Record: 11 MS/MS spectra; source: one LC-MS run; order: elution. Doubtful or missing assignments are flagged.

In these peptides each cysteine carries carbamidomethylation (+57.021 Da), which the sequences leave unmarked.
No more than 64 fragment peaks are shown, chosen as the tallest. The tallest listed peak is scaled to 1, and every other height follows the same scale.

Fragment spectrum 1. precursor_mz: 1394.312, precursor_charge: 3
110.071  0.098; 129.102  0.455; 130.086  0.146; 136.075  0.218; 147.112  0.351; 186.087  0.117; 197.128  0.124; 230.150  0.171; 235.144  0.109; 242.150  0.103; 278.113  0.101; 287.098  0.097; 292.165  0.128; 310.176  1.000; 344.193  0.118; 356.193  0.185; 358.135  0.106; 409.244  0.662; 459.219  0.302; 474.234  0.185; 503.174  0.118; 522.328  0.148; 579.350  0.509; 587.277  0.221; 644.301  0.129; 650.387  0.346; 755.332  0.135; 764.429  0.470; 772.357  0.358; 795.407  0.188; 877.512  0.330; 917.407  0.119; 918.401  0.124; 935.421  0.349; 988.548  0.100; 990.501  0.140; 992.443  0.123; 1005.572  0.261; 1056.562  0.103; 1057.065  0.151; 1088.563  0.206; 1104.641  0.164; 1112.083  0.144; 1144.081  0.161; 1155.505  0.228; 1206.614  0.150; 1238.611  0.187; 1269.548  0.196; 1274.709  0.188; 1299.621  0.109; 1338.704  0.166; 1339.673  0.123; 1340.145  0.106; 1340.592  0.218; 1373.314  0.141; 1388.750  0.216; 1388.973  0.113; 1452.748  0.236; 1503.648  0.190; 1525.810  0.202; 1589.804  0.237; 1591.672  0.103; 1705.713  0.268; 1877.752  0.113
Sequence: TKNDGAGQYGYNAYSN(+0.98)GDQPVYNIHNSM(+15.99)VQLNAGIVYK
Conf.: 0.95
Alternatives: none found
Matched intensity: 92% | Neutral mass: 4179.914 Da | Order taken from the database: T1-K2, G5-A6, S15-N16, G17-D18, P20-V21, Y22-I24, S27-M28
Peaks accounted for: 110.071: immonium H | 129.102: y1-H2O+ | 130.086: y1-NH3+ | 136.075: immonium Y | 147.112: y1+ | 186.087: int(GQ) | 197.128: int(PV) | 230.150: b2+ | 242.150: int(QL) | 278.113: int(YN) | 287.098: int(NDG) | 292.165: y2-H2O+ | 310.176: y2+ | 344.193: b3+ | 356.193: int(QLN) | 358.135: int(NDGA) | 409.244: y3+ | 459.219: b4+ | 474.234: int(PVYN) | 522.328: y4+ | 579.350: y5+ | 587.277: b6+ | 644.301: b7+ | 650.387: y6+ | 755.332: b8-NH3+ | 764.429: y7+ | 772.357: b8+ | 795.407: y14++ | 877.512: y8+ | 917.407: b9-H2O+ | 918.401: b9-NH3+ | 935.421: b9+ | 988.548: y9-NH3+ | 990.501: y17++ | 992.443: b10+ | 1005.572: y9+ | 1056.562: y19-CH4SO++ | 1057.065: y19-CH4SO++ 13C | 1088.563: y19++ | 1104.641: y10+ | 1144.081: y20-NH3++ | 1155.505: b11+ | 1206.614: y22-CH4SO++ | 1238.611: y22++ | 1269.548: b12+ | 1274.709: y12-CH4SO+ | 1338.704: y12+ | 1340.592: b13+ | 1388.750: y13-CH4SO+ | 1452.748: y13+ | 1503.648: b14+ | 1525.810: y14-CH4SO+ | 1589.804: y14+ | 1705.713: b16+ | 1877.752: b18+

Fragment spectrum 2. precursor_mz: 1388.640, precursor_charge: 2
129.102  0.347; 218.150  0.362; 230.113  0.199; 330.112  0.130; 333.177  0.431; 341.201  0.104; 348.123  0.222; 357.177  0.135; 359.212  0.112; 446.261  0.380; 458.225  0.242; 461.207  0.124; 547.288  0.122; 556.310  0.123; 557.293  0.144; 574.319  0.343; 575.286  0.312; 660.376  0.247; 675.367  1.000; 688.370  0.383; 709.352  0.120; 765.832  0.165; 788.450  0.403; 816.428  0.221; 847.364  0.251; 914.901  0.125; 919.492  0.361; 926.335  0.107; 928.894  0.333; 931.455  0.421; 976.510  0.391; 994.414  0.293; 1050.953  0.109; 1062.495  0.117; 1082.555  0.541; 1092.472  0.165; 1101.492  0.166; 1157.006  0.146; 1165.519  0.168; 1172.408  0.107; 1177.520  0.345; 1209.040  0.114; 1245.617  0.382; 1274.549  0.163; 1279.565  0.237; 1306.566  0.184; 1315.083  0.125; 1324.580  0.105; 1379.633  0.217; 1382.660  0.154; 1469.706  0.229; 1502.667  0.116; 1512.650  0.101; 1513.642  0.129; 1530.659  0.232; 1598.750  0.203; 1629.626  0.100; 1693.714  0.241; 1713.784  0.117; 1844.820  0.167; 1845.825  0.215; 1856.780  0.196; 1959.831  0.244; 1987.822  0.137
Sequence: KVMSELQDMDESHYYMITQLDAK via the M+1 peak
Conf.: 0.99
Alternatives: none found
Matched intensity: 91% | Neutral mass: 2775.265 Da (M+1 peak) | Order taken from the database: K1-V2, S4-E5, S12-H13
Peaks accounted for: 129.102: y1-H2O+ | 218.150: y2+ | 230.113: int(TQ) | 330.112: int(MSE-H2O) | 333.177: y3+ | 341.201: b3-H2O+ | 348.123: int(MSE) | 357.177: int(LQD) | 359.212: b3+ | 446.261: y4+ | 458.225: int(SELQ) | 461.207: int(MSEL) | 547.288: a5+ | 556.310: y5-H2O+ | 557.293: y5-NH3+ | 574.319: y5+ | 575.286: b5+ | 660.376: a6+ | 675.367: y6+ | 688.370: b6+ | 765.832: b13++ | 788.450: y7+ | 816.428: b7+ | 847.364: b14++ | 919.492: y8+ | 928.894: b15++ | 931.455: b8+ | 994.414: b16++ | 1050.953: b17++ | 1062.495: b9+ | 1082.555: y9+ | 1092.472: b18-H2O++ | 1157.006: b19-NH3++ | 1165.519: b19++ | 1177.520: b10+ | 1209.040: y20++ | 1245.617: y10+ | 1274.549: y21++ | 1279.565: b21++ | 1306.566: b11+ | 1315.083: b22++ | 1379.633: parent-NH3++ | 1469.706: y12+ | 1502.667: a13+ | 1512.650: b13-H2O+ | 1513.642: b13-NH3+ | 1530.659: b13+ | 1598.750: y13+ | 1693.714: b14+ | 1713.784: y14+ | 1844.820: y15+ | 1845.825: y15+ 13C | 1856.780: b15+ | 1959.831: y16+ | 1987.822: b16+

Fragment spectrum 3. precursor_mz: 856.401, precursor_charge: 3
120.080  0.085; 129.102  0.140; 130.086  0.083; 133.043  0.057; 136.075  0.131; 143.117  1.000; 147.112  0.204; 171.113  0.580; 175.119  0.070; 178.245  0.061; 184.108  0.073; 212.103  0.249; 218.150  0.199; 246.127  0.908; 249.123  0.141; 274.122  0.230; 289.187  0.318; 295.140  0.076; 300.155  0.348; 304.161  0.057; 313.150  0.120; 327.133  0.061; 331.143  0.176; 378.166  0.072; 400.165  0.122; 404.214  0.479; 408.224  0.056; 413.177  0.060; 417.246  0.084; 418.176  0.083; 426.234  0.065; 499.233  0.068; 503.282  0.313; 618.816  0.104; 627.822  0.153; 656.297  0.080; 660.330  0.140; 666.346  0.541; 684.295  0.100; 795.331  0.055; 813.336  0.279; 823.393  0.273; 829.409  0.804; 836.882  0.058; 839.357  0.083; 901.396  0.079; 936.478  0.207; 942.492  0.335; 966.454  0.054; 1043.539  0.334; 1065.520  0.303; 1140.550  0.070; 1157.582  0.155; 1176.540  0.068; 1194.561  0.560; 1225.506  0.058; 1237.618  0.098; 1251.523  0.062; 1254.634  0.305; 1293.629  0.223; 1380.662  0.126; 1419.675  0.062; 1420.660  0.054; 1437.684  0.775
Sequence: GIEFTTVEPNSNPNTLYYVDAAK with an aluminium ion in place of three protons (+23.958 Da) (unlocalised)
Conf.: 0.90
Alternatives: none found
Neutral mass: 2566.181 Da
Peaks accounted for: 120.080: immonium F | 129.102: y1-H2O+ | 130.086: y1-NH3+ | 136.075: immonium Y | 143.117: a2+ | 147.112: y1+ | 171.113: b2+ | 184.108: int(PN-CO) | 212.103: int(PN) | 218.150: y2+ | 249.123: int(FT) | 289.187: y3+ | 295.140: int(PNT-H2O) | 300.155: b3+ | 313.150: int(PNT) | 327.133: int(YY) | 378.166: int(EFT) | 404.214: y4+ | 413.177: int(PNSN) | 426.234: int(PNTL) | 503.282: y5+ | 618.816: y11-H2O++ | 627.822: y11++ | 666.346: y6+ | 829.409: y7+ | 901.396: b8+ | 942.492: y8+ | 1043.539: y9+ | 1140.550: y10-NH3+ | 1157.582: y10+ | 1237.618: y11-NH3+ | 1254.634: y11+

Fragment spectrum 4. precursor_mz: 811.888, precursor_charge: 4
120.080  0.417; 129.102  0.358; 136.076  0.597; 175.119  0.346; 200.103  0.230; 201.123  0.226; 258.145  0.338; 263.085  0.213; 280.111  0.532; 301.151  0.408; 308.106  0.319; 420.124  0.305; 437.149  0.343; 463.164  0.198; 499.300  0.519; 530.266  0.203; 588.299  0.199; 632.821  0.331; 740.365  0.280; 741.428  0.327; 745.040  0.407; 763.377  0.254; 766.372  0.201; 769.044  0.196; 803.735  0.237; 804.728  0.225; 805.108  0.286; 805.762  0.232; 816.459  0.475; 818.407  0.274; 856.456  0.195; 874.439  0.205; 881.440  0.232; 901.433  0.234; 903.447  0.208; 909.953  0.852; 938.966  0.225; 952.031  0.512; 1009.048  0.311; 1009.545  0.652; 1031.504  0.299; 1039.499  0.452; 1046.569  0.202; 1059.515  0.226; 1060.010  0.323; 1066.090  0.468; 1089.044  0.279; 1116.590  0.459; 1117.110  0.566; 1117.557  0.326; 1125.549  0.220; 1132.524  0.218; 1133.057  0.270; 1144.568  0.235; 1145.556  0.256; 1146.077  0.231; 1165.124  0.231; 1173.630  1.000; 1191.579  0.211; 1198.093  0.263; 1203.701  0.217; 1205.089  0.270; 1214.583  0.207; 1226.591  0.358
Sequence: no reliable match
Neutral mass: 3243.523 Da

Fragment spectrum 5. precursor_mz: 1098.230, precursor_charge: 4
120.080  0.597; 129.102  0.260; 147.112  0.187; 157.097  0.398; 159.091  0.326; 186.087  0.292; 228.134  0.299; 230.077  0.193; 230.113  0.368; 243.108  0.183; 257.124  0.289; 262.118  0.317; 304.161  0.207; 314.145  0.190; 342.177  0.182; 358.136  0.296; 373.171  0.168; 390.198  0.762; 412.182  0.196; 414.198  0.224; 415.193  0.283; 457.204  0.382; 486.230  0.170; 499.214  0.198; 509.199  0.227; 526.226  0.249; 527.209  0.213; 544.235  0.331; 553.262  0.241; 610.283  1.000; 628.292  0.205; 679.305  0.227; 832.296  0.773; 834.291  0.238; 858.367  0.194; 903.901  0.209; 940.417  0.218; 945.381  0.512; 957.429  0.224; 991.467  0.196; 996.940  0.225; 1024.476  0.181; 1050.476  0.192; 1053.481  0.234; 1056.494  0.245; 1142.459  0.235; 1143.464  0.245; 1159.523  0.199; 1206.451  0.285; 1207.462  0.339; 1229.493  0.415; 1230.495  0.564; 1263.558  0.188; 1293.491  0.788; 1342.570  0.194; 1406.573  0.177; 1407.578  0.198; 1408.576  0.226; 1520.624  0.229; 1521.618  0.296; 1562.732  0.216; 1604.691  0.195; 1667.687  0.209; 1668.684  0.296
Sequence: VGANDSPTSQVDNDNKYWITQGQAMFNLS(+79.97)NMLCGYNEK
Conf.: 0.70
Alternatives: VGANDSPTSQVDNDNKY(+79.97)WITQGQAMFNLSNMLCGYNEK - 0.05
The fragments leave the site open.
Neutral mass: 4388.891 Da
Peaks accounted for, assuming the first: 120.080: immonium F | 129.102: a2+ | 147.112: y1+ | 157.097: b2+ | 159.091: immonium W | 228.134: b3+ | 243.108: int(GAN) | 257.124: int(GQA) | 314.145: int(QGQ) | 342.177: b4+ | 358.136: int(GAND) | 373.171: y3-NH3+ | 390.198: y3+ | 414.198: int(PTSQ) | 415.193: int(TQGQ) | 457.204: b5+ | 499.214: y8-NH3++ | 526.226: b6-H2O+ | 527.209: b6-NH3+ | 544.235: b6+ | 553.262: y4+ | 610.283: y5+ | 628.292: int(PTSQVD) | 957.429: b10+ | 1056.494: b11+ | 1143.464: y19++ | 1667.687: y27++

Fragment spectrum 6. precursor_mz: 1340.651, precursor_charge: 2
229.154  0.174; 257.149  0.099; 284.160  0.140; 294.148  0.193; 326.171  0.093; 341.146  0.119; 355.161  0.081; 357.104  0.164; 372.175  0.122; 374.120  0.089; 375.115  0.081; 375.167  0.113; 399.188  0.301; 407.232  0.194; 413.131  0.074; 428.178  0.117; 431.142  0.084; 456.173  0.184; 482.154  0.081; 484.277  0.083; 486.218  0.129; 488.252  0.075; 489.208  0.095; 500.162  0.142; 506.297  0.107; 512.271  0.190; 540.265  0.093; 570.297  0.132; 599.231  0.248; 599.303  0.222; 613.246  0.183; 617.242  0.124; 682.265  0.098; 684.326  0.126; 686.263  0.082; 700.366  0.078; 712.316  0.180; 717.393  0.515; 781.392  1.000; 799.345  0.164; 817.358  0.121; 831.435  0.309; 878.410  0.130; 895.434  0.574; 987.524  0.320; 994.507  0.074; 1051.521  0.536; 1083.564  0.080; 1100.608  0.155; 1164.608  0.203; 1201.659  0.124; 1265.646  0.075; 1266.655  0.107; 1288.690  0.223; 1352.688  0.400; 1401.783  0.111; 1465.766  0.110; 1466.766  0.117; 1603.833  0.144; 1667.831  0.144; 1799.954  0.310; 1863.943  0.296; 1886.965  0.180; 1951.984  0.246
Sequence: IE(+14.02)DDGSVSPVSDISTLGVNPNYLM(+15.99)K
Conf.: 0.85
Alternatives: none found
Matched intensity: 77% | Neutral mass: 2679.287 Da | Order taken from the database: I1-E2, D4-S8, P9-V10, S11-D12, P20-N21, M24-K25
Peaks accounted for: 229.154: a2+ | 257.149: b2+ | 284.160: int(VSP) | 294.148: y2+ | 372.175: b3+ | 374.120: int(E(+14.02)DD) | 375.115: int(DDGS) | 375.167: int(PNY) | 399.188: int(PVSD) | 407.232: y3+ | 431.142: int(E(+14.02)DDG) | 488.252: int(PNYL) | 489.208: int(NPNY) | 506.297: y4-CH4SO+ | 512.271: int(PVSDI) | 570.297: y4+ | 599.303: int(PVSDIS) | 613.246: b6-H2O+ | 712.316: b7-H2O+ | 717.393: y6-CH4SO+ | 781.392: y6+ | 799.345: b8-H2O+ | 817.358: b8+ | 831.435: y7-CH4SO+ | 878.410: y7-NH3+ | 895.434: y7+ | 987.524: y9-CH4SO+ | 994.507: y8+ | 1051.521: y9+ | 1100.608: y10-CH4SO+ | 1164.608: y10+ | 1201.659: y11-CH4SO+ | 1265.646: y11+ | 1266.655: y11+ 13C | 1288.690: y12-CH4SO+ | 1352.688: y12+ | 1465.766: y13+ | 1466.766: y13+ 13C | 1603.833: y15-CH4SO+ | 1667.831: y15+ | 1799.954: y17-CH4SO+ | 1863.943: y17+

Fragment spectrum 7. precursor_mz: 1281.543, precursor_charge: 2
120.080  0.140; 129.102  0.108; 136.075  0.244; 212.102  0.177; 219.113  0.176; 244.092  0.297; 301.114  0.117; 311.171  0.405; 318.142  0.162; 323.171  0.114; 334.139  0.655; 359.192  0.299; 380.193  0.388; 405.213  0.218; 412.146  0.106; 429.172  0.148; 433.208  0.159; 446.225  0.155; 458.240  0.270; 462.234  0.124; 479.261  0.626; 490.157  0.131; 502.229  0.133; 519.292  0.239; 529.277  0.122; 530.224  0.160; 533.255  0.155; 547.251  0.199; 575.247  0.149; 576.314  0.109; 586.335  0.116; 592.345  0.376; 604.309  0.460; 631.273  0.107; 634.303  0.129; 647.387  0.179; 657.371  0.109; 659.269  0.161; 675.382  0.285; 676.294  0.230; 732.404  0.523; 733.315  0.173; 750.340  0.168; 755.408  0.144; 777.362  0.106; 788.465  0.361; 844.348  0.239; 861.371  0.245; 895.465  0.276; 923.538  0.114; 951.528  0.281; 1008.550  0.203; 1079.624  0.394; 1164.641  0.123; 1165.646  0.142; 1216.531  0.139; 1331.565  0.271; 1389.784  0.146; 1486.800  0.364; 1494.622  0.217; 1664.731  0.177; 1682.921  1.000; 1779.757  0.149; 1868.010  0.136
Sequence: INDGGYYDGLYDEYFE(+14.02)TSSPDK
Conf.: 0.40
Alternatives: none found
Neutral mass: 2561.071 Da
Peaks accounted for: 120.080: immonium F | 129.102: y1-H2O+ | 136.075: immonium Y | 359.192: y3+ | 446.225: y4+ | 533.255: y5+ | 634.303: y6+ | 777.362: y7+ | 1216.531: y10+ | 1331.565: y11+ | 1494.622: y12+ | 1664.731: y14+ | 1779.757: y15+

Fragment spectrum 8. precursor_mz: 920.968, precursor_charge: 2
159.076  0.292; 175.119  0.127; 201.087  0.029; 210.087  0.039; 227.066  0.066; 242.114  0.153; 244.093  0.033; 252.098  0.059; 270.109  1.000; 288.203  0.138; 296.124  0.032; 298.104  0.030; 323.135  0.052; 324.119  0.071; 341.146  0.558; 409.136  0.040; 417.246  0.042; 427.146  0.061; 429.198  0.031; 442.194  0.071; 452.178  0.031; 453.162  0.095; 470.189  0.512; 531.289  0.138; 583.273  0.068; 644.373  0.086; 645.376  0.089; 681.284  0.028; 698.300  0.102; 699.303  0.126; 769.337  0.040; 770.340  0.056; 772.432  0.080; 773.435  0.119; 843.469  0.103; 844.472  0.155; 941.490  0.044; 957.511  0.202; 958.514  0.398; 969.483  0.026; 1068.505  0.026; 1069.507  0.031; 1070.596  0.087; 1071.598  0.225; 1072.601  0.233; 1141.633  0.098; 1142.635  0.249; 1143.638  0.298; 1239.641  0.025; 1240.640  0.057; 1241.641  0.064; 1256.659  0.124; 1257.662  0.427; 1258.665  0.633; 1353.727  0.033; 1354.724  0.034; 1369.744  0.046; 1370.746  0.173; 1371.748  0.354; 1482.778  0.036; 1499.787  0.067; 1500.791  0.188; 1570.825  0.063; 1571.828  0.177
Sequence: unidentified
Neutral mass: 1839.921 Da

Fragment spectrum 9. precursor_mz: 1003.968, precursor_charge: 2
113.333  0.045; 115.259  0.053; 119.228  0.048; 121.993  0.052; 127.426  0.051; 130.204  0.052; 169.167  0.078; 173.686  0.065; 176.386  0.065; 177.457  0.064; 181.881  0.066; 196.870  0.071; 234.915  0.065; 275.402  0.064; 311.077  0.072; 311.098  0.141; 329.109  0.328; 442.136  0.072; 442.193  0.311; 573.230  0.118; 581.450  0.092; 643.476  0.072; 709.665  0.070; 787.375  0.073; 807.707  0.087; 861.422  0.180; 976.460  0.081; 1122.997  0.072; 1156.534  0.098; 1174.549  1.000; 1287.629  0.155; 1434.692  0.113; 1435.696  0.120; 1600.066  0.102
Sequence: (+42.01)-GNDLMFIPTDAQIDQMR
Conf.: 0.35
Alternatives: none found
Neutral mass: 2005.921 Da
Peaks accounted for: 311.098: b3-H2O+ | 329.109: b3+ | 442.193: b4+ | 573.230: b5+ | 861.422: y7+ | 976.460: y8+ | 1156.534: y10-H2O+ | 1174.549: y10+ | 1287.629: y11+ | 1434.692: y12+ | 1435.696: y12+ 13C

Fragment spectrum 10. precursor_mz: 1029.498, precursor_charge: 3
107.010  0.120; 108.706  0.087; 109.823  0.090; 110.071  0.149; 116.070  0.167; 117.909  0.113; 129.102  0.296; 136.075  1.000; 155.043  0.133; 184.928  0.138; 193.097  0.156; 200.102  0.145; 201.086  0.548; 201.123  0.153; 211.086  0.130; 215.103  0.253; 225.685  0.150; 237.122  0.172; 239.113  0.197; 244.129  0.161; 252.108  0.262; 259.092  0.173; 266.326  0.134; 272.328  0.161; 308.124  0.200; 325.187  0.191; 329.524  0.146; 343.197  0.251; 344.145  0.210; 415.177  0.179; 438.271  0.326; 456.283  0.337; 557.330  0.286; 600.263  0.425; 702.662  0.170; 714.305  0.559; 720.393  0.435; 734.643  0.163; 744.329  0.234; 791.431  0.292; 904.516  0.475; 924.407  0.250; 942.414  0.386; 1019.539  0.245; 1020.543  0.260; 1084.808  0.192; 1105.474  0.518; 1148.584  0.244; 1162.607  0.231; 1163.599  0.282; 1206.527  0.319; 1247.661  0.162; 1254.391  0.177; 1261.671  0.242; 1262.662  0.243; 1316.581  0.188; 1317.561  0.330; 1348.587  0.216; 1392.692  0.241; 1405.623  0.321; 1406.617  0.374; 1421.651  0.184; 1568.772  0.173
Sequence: VDKLTYALDE(+14.02)VGYSIAQTYEVNHTE(+14.02)EA
Conf.: 0.75
Alternatives: none found
Neutral mass: 3085.472 Da
Peaks accounted for: 110.071: immonium H | 136.075: immonium Y | 200.102: int(AQ) | 201.086: y2-H2O+ | 201.123: int(SI) | 215.103: b2+ | 239.113: int(HT) | 244.129: int(DK) | 252.108: int(NH) | 259.092: int(DE(+14.02)) | 308.124: int(GYS) | 325.187: b3-H2O+ | 343.197: b3+ | 344.145: y3-H2O+ | 438.271: b4-H2O+ | 456.283: b4+ | 557.330: b5+ | 600.263: y5+ | 714.305: y6+ | 720.393: b6+ | 791.431: b7+ | 904.516: b8+ | 924.407: y8-H2O+ | 942.414: y8+ | 1019.539: b9+ | 1020.543: b9+ 13C | 1105.474: y9+ | 1162.607: b10+ | 1206.527: y10+ | 1261.671: b11+ | 1316.581: y11-H2O+ | 1317.561: y11-NH3+ | 1405.623: y12+ | 1406.617: y12+ 13C | 1568.772: b14+

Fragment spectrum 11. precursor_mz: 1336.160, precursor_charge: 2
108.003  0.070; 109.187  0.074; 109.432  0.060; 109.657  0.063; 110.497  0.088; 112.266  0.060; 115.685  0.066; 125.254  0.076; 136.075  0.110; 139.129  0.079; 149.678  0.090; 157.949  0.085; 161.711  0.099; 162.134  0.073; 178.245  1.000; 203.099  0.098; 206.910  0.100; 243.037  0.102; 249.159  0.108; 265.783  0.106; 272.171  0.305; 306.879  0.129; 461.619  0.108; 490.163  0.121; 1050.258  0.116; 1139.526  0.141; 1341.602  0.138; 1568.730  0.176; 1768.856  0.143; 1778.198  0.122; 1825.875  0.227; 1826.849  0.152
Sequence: YINTQLLGTVNLSN(+0.98)WFGGYAGEPR
Conf.: 0.85
Alternatives: none found
Matched intensity: 30% | Neutral mass: 2670.305 Da | Order taken from the database: Y1-L7, T9-V10, N11-L12, S13-N14, W15-E22, P23-R24
Peaks accounted for: 136.075: immonium Y | 249.159: a2+ | 272.171: y2+ | 1139.526: y10+ | 1341.602: y12+ | 1568.730: y14+ | 1768.856: y16+ | 1825.875: y17+

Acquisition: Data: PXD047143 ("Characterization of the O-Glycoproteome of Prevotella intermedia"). The sample under study is from Prevotella intermedia ATCC 25611 = DSM 20706. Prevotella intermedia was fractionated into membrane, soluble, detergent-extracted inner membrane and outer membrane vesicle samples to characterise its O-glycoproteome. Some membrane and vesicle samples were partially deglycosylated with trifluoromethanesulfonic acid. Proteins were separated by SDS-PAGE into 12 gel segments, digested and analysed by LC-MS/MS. Experimental condition: strain: ATCC 25611. Digestion enzyme: trypsin. Measured on Orbitrap Fusion Lumos.